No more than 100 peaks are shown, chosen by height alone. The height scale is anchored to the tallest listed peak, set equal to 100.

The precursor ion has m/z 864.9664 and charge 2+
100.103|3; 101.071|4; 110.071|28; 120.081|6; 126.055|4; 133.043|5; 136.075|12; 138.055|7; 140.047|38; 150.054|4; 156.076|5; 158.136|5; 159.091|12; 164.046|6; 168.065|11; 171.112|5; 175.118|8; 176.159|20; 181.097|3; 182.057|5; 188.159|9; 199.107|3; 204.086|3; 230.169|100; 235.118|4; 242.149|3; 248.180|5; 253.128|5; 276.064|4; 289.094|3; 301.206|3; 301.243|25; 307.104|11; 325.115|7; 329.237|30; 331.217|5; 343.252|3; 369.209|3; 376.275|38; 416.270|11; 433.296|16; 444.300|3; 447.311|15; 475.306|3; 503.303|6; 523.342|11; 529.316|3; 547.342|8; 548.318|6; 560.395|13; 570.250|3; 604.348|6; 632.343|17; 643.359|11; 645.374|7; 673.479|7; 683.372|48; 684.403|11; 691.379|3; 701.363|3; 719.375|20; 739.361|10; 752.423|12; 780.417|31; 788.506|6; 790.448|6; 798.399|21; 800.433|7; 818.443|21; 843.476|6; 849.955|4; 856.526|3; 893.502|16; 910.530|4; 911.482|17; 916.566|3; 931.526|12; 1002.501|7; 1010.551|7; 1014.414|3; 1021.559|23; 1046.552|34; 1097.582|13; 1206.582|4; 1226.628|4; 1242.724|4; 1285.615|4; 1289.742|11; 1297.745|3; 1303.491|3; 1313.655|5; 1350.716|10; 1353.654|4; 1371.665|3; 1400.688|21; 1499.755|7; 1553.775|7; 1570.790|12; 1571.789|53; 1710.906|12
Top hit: [+229.1629]-VSSESVIDC[+57.0215]FK[+229.1629]
Match confidence: confident
Alternatives: none close
Mods: a TMT 6/10/11-plex tag on the N-terminus, carbamidomethylation on C9 and a TMT 6/10/11-plex tag on K11
Mass error: +0.7 ppm
Matched intensity: 46%
Protein match: EF-hand domain-containing protein (NEMVEDRAFT_v1g106088, A7S688)
Location: 80-90
Order not fixed by the main ion series: none
Peaks accounted for:
* 120.081 = imm(F)
* 133.043 = imm(C(cam))
* 230.169 = whole tag
* 301.243 = a1
* 329.237 = b1
* 376.275 = y1
* 416.270 = b2
* 475.306 = a3
* 503.303 = b3
* 523.342 = y2
* 604.348 = a4
* 632.343 = b4
* 683.372 = y3
* 691.379 = a5
* 701.363 = b5-H2O
* 719.375 = b5
* 790.448 = a6
* 798.399 = y4
* 800.433 = b6-H2O
* 818.443 = b6
* 911.482 = y5
* 931.526 = b7
* 1010.551 = y6
* 1046.552 = b8
* 1097.582 = y7
* 1206.582 = b9
* 1226.628 = y8
* 1313.655 = y9
* 1353.654 = b10
* 1400.688 = y10

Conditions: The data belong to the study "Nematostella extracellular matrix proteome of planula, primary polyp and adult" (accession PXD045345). In terms of species, the sample is from Nematostella vectensis. Conditions of this sample: material: decellularized mesoglea (extracellular matrix). Proteolytic enzyme: trypsin. Tandem mass spectra were obtained on Q Exactive.